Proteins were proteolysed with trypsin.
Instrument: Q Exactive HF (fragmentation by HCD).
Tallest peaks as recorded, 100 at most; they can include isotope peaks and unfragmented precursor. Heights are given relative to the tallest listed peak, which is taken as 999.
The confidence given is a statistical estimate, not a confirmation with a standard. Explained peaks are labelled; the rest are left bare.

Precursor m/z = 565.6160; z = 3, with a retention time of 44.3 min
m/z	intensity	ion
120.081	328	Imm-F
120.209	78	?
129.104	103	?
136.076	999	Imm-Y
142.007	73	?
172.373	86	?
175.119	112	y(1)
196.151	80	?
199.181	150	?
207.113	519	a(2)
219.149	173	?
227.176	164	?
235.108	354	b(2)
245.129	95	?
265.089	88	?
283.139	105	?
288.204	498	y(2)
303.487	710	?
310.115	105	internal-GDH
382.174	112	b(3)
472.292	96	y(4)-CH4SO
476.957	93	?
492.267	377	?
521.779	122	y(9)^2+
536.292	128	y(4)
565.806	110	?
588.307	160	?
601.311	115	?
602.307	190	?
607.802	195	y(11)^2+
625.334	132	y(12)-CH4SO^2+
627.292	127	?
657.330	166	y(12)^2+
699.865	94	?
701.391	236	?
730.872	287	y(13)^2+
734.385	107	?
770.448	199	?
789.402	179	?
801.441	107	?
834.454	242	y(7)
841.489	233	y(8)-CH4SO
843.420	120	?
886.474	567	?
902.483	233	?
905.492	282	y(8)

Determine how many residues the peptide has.
It contains 15 residues.

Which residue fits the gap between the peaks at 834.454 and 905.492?
They sit 71.038 apart, and that matches alanine (A) (residue mass 71.037).

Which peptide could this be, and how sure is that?
YAFVGDHAGQITM(+15.99)LR, probability 99%